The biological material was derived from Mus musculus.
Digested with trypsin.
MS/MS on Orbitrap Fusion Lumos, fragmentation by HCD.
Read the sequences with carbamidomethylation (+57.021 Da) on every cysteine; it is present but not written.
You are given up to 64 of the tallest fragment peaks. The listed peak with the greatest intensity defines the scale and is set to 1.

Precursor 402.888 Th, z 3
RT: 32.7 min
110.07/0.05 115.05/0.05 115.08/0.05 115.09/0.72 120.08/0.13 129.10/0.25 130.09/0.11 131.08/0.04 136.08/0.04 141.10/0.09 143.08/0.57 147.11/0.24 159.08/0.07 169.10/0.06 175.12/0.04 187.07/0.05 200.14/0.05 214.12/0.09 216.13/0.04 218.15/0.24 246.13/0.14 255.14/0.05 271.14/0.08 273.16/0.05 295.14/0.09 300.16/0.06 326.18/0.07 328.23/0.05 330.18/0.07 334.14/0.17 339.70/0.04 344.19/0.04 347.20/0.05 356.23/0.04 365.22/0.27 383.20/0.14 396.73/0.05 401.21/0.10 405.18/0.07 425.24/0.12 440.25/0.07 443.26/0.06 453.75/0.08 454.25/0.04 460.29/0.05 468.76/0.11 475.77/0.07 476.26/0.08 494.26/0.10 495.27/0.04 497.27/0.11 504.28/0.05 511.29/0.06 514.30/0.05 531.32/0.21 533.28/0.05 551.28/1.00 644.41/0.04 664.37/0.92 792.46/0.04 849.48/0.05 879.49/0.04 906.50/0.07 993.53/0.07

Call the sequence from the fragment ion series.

A neutral mass of 1205.642 Da follows from the precursor at m/z 402.888 with charge 3+.

y ions in order from the C-terminus, measured from water plus a proton (19.018):
y1 147.11: +128.09 = K
y2 218.15: +71.04 = A
y3 365.22: +147.07 = F
y4 494.26: +129.04 = E
y5 551.28: +57.02 = G
y6 664.37: +113.09 = L/I
y(n) 906.50: +242.13 = tentatively E + L/I, or K + N, order unknown
y(n) 993.53: +87.03 = S
Last y ion to whole peptide (MH+): 213.12 = tentatively G + R, or N + V, order unknown

b ladder from the N-terminus, baseline proton = 1.007:
b2 143.08: +142.07 = a mass that would fit A + A
b3 214.12: +71.04 = A

So far the sequence reads [gap 142.07]AS[gap 242.13]LGEFAK, with masses in place of the unread parts. Each L may be isoleucine.

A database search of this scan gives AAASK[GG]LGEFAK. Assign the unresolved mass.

- AA: calculated 142.074, observed 142.07
- K[GG]: calculated 242.138, observed 242.13
Total: 1205.640 Da calculated, 1205.642 Da from the precursor.

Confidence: 99%
Interpreted peaks: 147.11 -> y_1, 218.15 -> y_2, 365.22 -> y_3, 494.26 -> y_4, 551.28 -> y_5, 664.37 -> y_6, 906.50 -> y_7, 453.75 -> y_7^2, 993.53 -> y_8, 497.27 -> y_8^2, 143.08 -> b_2, 214.12 -> b_3, 129.10 -> y_1-H2O, 130.09 -> y_1-NH3, 200.14 -> y_2-H2O, 533.28 -> y_5-H2O, 115.09 -> a_2, 131.08 -> int. AS-CO, 159.08 -> int. AS, 187.07 -> int. GE, 300.16 -> int. LGE, 328.23 -> int. K[GG]L-CO, 330.18 -> int. SK[GG], 334.14 -> int. GEF, 356.23 -> int. K[GG]L, 383.20 -> int. ASK[GG]-H2O, 401.21 -> int. ASK[GG], 405.18 -> int. GEFA, 443.26 -> int. SK[GG]L, 120.08 -> immonium F
Looks chimeric with: CLALATR (2+, m/z 402.72): 175.12 -> y_1, 347.20 -> y_3, 460.29 -> y_4, 531.32 -> y_5, 644.41 -> y_6